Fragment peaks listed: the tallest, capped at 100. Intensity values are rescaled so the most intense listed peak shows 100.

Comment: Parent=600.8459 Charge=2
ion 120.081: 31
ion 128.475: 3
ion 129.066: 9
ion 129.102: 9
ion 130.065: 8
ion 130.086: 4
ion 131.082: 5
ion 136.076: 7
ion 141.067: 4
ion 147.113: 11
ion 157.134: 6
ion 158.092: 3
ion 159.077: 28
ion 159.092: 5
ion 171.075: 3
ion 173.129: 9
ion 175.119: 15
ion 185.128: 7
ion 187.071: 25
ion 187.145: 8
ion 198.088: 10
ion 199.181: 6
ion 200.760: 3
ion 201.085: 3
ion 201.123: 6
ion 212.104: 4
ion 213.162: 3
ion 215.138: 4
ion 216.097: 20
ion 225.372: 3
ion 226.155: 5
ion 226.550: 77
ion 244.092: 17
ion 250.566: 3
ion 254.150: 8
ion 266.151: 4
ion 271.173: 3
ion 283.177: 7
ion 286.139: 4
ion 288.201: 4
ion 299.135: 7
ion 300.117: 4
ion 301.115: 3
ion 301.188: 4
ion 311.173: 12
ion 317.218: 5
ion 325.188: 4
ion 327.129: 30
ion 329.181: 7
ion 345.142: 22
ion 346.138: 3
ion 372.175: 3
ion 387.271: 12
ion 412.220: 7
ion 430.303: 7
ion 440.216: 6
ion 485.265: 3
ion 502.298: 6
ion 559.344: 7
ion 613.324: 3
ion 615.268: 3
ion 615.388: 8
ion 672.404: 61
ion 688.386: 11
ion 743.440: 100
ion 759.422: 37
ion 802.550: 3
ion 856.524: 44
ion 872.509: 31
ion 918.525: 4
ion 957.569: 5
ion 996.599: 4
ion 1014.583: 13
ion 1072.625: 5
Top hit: GASLIAEELGLK - near certain, 99%
Mods: none
Monoisotopic mass: 1199.6762 Da
Precursor mass error: +0.9 ppm
Share of listed intensity explained: 21%
Cleavages seen: 9 of 11
Protein: Glucose-methanol-choline oxidoreductase N-terminal domain-containing protein (FOMPIDRAFT_1030775, S8FNA5)
Observed mass: 1199.677 Da
Order not fixed by the main ion series: G1-A2, G10-L11
Assignments: y7 (759.422); y8 (872.509); b3 (216.097); b4-H2O (311.173); y1 (147.113); y6 (688.386); b3-H2O (198.088); y1-H2O (129.102); b2 (129.066); y4 (430.303); b4 (329.181); y5 (559.344); y3 (317.218); y10 (1072.625); a4 (301.188); y1-NH3 (130.086)
Further peaks fit a co-eluting peptide: DAGTIAGLDVLR, 2+, precursor 600.83. Ions: y1 (175.119); b2 (187.071); b3 (244.092); y2 (288.201); b4 (345.142); y3 (387.271); y4 (502.298); y6 (672.404); y7 (743.440); y8 (856.524); y9 (957.569)

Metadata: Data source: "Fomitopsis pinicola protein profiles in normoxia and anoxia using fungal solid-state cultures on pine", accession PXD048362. Sample from Fomitopsis pinicola. Shotgun proteomics compared the brown-rot fungus Fomitopsis pinicola grown in solid-state culture on pine wood under normoxia (air) and anoxia (nitrogen). The aim was to characterise the molecular changes, including wood-degrading enzymes, induced by each atmosphere. The digesting enzyme was trypsin. The experiment used Orbitrap Exploris 480 as its mass spectrometer.